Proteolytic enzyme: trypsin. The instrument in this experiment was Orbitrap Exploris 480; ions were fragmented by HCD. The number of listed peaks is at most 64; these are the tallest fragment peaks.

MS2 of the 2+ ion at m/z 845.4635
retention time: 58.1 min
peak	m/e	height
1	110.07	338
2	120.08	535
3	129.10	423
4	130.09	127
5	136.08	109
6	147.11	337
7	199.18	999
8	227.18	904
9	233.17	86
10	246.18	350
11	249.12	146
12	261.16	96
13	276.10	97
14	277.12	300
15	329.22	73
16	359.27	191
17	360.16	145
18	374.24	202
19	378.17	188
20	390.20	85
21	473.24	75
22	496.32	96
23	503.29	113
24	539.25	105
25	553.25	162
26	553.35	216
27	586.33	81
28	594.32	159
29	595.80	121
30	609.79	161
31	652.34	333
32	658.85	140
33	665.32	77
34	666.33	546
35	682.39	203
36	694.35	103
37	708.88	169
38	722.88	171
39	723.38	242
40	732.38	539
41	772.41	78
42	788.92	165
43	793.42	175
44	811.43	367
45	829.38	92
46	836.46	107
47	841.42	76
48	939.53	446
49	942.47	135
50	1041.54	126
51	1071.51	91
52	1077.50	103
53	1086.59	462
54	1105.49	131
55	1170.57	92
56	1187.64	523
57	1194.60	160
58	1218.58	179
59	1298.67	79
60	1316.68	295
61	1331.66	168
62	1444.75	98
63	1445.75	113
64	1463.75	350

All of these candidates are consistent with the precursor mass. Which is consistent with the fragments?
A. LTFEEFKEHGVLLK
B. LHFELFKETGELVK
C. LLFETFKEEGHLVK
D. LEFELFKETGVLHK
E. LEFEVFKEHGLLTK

Answer: C
Matched b and y ions stand at 5 for A, 9 for B, 25 for C, 7 for D and 4 for E.

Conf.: near certain
Fragment assignments: 110.07 imm H, 120.08 imm F, 129.10 y1-18, 130.09 y1-17, 147.11 y1, 199.18 a2, 227.18 b2, 233.17 LF-28 internal, 246.18 y2, 249.12 TF internal, 261.16 LF internal, 277.12 FE internal, 359.27 y3, 360.16 FET-18 internal, 374.24 b3, 378.17 FET internal, 390.20 LFE internal, 496.32 y4, 503.29 b4, 553.35 y5, 586.33 b5-18, 594.32 y10(2+), 658.85 y11(2+), 666.33 b11(2+), 682.39 y6, 722.88 b12(2+), 723.38 y12-18(2+), 732.38 y12(2+), 772.41 b13(2+), 788.92 y13(2+), 793.42 y7-18, 811.43 y7, 836.46 precursor-18(2+), 939.53 y8, 1086.59 y9, 1187.64 y10, 1194.60 b10, 1298.67 y11-18, 1316.68 y11, 1331.66 b11, 1444.75 b12, 1445.75 y12-18, 1463.75 y12